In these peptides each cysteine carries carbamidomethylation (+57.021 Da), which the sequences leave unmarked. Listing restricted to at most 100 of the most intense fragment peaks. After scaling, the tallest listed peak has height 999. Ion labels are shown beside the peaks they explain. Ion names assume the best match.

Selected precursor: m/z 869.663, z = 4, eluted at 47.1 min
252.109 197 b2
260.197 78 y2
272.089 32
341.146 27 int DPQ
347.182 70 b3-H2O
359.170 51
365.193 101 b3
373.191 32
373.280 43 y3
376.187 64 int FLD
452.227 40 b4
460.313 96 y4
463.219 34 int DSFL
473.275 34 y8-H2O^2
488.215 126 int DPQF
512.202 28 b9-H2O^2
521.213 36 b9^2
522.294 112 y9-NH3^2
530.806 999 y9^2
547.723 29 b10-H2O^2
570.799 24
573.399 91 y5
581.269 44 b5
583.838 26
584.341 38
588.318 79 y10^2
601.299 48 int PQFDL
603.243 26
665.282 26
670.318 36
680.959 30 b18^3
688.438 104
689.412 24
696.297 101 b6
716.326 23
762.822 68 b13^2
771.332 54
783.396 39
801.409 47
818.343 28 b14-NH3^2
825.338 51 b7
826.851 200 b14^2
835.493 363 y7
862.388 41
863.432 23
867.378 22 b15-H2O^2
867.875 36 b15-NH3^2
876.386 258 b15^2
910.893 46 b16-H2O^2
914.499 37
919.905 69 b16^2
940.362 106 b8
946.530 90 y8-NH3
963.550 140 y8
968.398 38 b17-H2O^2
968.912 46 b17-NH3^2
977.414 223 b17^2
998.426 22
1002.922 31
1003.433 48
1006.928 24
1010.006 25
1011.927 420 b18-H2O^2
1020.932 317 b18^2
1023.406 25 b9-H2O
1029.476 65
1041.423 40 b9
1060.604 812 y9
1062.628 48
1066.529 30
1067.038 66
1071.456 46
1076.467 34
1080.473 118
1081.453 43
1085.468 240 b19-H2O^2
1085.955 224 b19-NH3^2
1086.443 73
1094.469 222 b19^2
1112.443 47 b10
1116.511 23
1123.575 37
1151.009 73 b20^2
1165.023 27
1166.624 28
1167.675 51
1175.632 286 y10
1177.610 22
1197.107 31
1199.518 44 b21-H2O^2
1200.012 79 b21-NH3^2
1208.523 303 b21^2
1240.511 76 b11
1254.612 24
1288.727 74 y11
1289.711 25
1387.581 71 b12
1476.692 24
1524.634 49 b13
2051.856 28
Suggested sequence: HNLSEDEDTAQFHQVSDSFLDPQFDLSLLK (very strong)
Molecular formula: C153H227N39O54
Calculated mass: 3474.6216 Da
Intensity explained: 82%
Bond coverage: 26 of 29
Source protein: Kallikrein-1E2 (KLK1E2, Q6H321)
Location: 78-107
Order not fixed by the main ion series: H1-N2, F24-D25, L29-K30

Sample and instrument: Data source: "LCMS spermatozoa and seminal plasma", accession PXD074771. Derived from Equus caballus. Paired proteomic comparison of seminal plasma and spermatozoa fractions obtained from the same ejaculates of adult stallions. The aim is to compare abundance-based functional specialization between the two semen compartments. Sample details: material: seminal plasma. The protease here was trypsin. Acquisition: HCD on Q Exactive HF.